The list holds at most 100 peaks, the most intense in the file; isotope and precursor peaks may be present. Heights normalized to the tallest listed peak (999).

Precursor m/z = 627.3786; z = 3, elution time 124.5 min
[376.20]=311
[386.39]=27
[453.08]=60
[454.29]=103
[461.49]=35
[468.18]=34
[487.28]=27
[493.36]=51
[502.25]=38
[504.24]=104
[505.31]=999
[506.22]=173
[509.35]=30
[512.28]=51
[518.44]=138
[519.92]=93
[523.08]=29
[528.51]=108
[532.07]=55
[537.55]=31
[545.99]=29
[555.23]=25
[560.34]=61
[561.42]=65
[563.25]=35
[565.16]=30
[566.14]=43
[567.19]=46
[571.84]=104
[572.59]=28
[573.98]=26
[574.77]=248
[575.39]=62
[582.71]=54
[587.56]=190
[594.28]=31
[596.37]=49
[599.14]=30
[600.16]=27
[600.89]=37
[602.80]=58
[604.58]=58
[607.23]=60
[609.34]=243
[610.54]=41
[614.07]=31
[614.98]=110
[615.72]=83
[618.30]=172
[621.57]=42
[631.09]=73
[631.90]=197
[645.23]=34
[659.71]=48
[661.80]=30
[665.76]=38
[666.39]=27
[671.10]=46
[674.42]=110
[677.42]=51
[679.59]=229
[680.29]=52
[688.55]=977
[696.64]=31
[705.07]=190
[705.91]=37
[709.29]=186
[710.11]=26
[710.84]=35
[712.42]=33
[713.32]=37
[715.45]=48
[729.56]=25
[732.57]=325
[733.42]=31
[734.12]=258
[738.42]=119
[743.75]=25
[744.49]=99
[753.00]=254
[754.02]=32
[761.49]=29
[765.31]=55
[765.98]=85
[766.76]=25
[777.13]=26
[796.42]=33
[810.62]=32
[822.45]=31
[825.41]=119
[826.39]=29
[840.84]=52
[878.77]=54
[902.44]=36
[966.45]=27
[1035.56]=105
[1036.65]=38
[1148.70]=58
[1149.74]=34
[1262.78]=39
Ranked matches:
1. FHGVAILSPLLNIEK[+229.1629], 0.99
Formula: C86[13C]4H147N20[15N]O22
Calculated mass: 1879.1134 Da
Explained intensity: 53%
Cleavages seen: 8 of 14
Source protein: Centriolar coiled-coil protein of 110 kDa (CCP110, O43303)
Residues: 38-52
Protein's organism: Homo sapiens
Observed mass: 1879.114 Da
Residues whose order the peaks leave open: F1-A5, P9-L10
Assigned peaks:
505.31 y(2)
688.55 b(13)²⁺
732.57 y(4)
376.20 y(1)
753.00 b(14)²⁺
574.77 b(11)²⁺
679.59 b(13)-H2O²⁺
631.90 b(12)²⁺
506.22 y(2) 13C
618.30 y(3)
518.44 b(10)²⁺
825.41 b(8)
738.42 b(7)
528.51 y(7)²⁺
1035.56 b(10)
571.84 y(8)²⁺
1148.70 b(11)
512.28 b(5)
1262.78 b(12)
1036.65 b(10) 13C
1149.74 b(11) 13C
733.42 y(4) 13C
826.39 b(8) 13C
487.28 y(2)-H2O

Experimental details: Species sampled: Homo sapiens. Peptides were produced with trypsin as the protease. Fragmentation by CID; spectra measured on Orbitrap Fusion Lumos. Fragment m/z values are accurate only to about 0.5.